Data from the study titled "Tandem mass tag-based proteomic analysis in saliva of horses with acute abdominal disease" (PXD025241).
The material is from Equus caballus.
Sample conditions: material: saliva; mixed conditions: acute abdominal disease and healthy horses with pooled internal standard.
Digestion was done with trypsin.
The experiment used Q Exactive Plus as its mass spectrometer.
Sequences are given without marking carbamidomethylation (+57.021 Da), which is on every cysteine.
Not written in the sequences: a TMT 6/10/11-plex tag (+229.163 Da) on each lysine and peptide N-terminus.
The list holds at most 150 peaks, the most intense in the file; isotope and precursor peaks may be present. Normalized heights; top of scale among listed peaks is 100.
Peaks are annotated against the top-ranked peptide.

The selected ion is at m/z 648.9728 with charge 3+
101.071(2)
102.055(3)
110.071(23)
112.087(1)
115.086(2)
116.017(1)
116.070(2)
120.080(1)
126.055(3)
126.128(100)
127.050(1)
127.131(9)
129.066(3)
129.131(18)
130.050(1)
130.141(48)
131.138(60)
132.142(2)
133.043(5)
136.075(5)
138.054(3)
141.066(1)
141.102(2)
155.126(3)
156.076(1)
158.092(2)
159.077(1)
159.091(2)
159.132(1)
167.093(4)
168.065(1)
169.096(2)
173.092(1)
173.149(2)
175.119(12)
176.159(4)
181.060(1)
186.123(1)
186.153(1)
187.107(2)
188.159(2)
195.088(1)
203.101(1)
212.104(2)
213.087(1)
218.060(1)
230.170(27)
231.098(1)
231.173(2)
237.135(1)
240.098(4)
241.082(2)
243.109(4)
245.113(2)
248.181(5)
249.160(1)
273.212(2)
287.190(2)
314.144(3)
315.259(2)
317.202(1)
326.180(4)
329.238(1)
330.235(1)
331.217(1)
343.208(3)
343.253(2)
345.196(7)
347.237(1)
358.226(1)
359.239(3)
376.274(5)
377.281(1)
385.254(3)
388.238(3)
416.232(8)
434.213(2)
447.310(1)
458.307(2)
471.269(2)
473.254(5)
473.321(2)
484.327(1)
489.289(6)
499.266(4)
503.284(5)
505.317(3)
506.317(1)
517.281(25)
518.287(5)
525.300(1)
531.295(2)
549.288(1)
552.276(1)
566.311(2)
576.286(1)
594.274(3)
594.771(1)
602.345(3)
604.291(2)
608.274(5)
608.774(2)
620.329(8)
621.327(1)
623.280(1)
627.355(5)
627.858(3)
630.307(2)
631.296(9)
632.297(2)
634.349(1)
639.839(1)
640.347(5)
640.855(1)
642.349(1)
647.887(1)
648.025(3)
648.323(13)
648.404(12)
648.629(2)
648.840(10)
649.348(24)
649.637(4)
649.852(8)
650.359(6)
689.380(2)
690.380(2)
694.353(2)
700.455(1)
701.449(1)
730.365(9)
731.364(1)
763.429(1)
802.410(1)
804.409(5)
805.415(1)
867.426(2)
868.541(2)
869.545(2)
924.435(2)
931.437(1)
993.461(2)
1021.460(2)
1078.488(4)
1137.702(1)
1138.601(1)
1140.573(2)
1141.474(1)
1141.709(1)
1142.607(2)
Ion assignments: 175.119: y_1, 343.208: y_3, 471.269: y_4, 631.296: y_5, 730.365: y_6, 867.426: y_7, 434.213: y_7++, 924.435: y_8, 343.253: b_1, 503.284: b_2, 602.345: b_3, 689.380: b_4, 804.409: b_5, 1021.460: b_7, 1078.488: b_8, 608.274: b_9++, 158.092: y_1-NH3, 326.180: y_3-NH3, 315.259: a_1, 993.461: a_7, 101.071: Imm-Q, 110.071: Imm-H, 112.087: Imm-R-NH3, 133.043: Imm-C(cam), 230.170: whole tag, 126.128: reporter, 127.131: reporter, 129.131: reporter, 130.141: reporter, 131.138: reporter, 132.142: reporter M+1, 231.173: whole tag M+1, 608.774: b_9++ M+1, 632.297: y_5 M+1, 731.364: y_6 M+1, 805.415: b_5 M+1
Proposed sequence: LCVSN(deam)GCGHVCQPAR, probability 99%
PTMs: deamidation on N5
Calculated monoisotopic mass: 1943.8967 Da
Matched intensity: 53%
Cleavages seen: 12 of 14
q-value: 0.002
Protein match: WAP domain-containing protein (LOC102148710, A0A3Q2KWM2)
Protein positions: 86-100
Observed mass: 1943.897 Da
Residues whose order the peaks leave open: G6-C7, P13-A14